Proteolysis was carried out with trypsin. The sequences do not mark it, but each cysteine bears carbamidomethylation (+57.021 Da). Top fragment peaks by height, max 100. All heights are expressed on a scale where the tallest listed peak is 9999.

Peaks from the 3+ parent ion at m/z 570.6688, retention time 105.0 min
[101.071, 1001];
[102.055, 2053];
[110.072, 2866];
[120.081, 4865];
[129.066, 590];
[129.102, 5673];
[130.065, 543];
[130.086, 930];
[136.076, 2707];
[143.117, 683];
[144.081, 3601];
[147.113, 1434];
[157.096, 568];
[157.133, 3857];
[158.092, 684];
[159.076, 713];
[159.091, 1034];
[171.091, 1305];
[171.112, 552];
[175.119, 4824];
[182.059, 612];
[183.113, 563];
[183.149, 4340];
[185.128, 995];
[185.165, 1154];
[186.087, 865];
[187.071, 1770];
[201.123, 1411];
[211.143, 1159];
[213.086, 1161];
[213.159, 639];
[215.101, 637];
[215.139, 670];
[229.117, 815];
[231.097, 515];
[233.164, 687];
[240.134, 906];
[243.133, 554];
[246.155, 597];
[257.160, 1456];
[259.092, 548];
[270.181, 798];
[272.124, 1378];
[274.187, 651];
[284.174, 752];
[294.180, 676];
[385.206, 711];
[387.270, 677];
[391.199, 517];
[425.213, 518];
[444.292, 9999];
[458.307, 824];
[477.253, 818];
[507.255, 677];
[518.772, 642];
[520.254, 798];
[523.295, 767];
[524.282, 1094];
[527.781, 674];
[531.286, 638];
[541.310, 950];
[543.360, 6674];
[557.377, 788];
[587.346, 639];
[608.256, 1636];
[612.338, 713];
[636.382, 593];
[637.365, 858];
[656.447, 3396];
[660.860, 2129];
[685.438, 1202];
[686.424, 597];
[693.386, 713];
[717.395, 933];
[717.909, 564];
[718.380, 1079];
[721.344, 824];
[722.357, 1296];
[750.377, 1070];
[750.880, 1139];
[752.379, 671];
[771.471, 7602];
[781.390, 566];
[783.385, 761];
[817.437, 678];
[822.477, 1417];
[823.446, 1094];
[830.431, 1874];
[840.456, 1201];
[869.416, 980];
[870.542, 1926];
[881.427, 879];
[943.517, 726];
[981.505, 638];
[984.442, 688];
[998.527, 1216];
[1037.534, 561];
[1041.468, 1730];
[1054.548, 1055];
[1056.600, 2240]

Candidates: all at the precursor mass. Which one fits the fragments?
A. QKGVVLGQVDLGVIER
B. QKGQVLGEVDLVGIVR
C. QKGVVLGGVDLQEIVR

B - QKGQVLGEVDLVGIVR.

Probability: 0.99
Fragment annotation: 175.12 y1, 274.19 y2, 387.27 y3, 444.29 y4, 543.36 y5, 656.45 y6, 771.47 y7, 870.54 y8, 1056.60 y10, 257.16 b2, 541.31 b5, 840.46 b8, 1054.55 b10, 527.78 b10(2+), 158.09 y1-NH3, 240.13 b2-NH3, 120.08 b2-H2O(2+), 425.21 b4-NH3, 523.30 b5-H2O, 524.28 b5-NH3, 636.38 b6-H2O, 637.37 b6-NH3, 1037.53 b10-NH3, 518.77 b10-H2O(2+), 101.07 a1, 270.18 internal-VLG, 385.21 internal-DLVG, 102.06 imm. E